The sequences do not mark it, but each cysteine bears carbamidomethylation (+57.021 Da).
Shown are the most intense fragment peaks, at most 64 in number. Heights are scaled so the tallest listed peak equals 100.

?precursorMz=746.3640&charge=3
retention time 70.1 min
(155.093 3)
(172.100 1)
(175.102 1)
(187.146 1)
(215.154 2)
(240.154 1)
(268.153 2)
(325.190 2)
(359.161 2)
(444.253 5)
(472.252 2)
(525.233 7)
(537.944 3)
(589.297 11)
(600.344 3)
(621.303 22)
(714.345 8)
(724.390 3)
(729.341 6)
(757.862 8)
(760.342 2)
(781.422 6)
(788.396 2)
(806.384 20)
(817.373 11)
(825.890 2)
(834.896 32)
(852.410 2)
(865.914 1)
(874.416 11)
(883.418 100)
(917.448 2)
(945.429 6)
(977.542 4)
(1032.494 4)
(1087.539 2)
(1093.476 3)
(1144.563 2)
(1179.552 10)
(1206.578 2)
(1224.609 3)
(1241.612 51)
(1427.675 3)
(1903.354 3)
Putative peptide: GFPGLPGPSGEPGK(+14.02)QGPSGASGER, weak
Fragment matches:
* 817.373 = y9+
* 945.429 = y10+
* 1087.539 = y11+
* 1144.563 = y12+
* 1241.612 = y13+
* 621.303 = y13++
* 1427.675 = y15+
* 714.345 = y15++
* 757.862 = y16++
* 806.384 = y17++
* 834.896 = y18++
* 883.418 = y19++
* 472.252 = b5+
* 825.890 = y18-H2O++
* 874.416 = y19-H2O++

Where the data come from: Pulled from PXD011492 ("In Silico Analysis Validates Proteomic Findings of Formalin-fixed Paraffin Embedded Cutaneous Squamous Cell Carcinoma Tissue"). The sample analysed here came from Homo sapiens. Recorded for this sample: material: skin tissue, formalin-fixed paraffin-embedded, laser-capture microdissected; clinical group: normal skin. The digestion used trypsin. The mass spectrometer used for acquisition was LTQ Orbitrap.